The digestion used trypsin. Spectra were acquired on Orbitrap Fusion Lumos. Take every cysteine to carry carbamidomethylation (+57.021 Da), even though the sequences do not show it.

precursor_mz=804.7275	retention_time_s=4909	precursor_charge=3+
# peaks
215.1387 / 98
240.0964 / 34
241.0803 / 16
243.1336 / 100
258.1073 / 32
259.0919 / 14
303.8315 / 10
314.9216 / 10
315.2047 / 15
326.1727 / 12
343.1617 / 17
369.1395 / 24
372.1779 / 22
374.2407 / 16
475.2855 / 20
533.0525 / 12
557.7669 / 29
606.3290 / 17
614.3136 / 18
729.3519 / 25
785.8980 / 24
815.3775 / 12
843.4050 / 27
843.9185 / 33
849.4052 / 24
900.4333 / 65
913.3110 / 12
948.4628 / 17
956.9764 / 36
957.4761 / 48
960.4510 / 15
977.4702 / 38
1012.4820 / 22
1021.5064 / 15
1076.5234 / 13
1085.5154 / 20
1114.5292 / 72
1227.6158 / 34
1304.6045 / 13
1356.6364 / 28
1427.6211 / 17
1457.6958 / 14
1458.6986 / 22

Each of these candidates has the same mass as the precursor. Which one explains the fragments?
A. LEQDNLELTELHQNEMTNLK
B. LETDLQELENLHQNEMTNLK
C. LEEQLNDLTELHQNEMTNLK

C: LEEQLNDLTELHQNEMTNLK. The matched b and y ions number 16 for A, 11 for B and 19 for C.

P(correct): 99%
Identified fragments:
- 215.1387: a2
- 240.0964: EQ-H2O internal
- 241.0803: EE-H2O internal
- 243.1336: b2
- 258.1073: EQ internal
- 259.0919: EE internal
- 343.1617: LND internal
- 372.1779: b3
- 374.2407: y3
- 475.2855: y4
- 557.7669: y9++
- 606.3290: y5
- 614.3136: y10++
- 729.3519: y12++
- 785.8980: y13++
- 843.4050: y14++
- 849.4052: y7
- 900.4333: y15++
- 948.4628: y16-NH3++
- 956.9764: y16++
- 957.4761: y16++ isotope
- 960.4510: y8-NH3
- 977.4702: y8
- 1012.4820: y17-NH3++
- 1076.5234: y18-H2O++
- 1085.5154: y18++
- 1114.5292: y9
- 1227.6158: y10
- 1356.6364: y11
- 1457.6958: y12
- 1458.6986: y12 isotope